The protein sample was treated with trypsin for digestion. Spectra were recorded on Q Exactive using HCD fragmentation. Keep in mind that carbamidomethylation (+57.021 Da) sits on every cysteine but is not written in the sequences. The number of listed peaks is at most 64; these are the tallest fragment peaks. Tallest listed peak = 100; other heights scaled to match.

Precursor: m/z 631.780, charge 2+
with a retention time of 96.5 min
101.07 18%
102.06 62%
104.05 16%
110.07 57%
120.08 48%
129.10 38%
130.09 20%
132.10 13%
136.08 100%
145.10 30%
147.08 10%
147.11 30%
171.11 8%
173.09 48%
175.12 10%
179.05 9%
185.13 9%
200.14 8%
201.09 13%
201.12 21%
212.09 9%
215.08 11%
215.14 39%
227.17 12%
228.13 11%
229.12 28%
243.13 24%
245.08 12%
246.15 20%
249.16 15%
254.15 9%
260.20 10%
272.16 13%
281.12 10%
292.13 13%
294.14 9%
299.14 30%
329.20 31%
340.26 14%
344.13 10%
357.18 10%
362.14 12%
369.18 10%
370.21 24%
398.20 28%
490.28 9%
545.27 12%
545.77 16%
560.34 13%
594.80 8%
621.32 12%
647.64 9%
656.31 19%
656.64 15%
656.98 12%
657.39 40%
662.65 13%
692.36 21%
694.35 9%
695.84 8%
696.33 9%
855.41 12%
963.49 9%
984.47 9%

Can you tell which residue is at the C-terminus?
The residue is arginine (R).

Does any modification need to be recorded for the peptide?
Negative.

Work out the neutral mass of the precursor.
1261.545 Da [(m/z − 1.00728) × 2].

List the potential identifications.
{"EDYYAMFAPR": "near certain"}

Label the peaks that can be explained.
mz,ion
102.06,a1
104.05,immonium M
120.08,immonium F
136.08,immonium Y
175.12,y1
245.08,b2
490.28,y4
621.32,y5
692.36,y6
855.41,y7

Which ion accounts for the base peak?
m/z 136.08 is identified as immonium Y, representing the immonium ion of tyrosine.

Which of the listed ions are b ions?
b2.

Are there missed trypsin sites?
No missed cleavages.

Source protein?
LIM zinc-binding domain-containing protein (NEMVEDRAFT_v1g104924, A7S548), residues 134 to 143.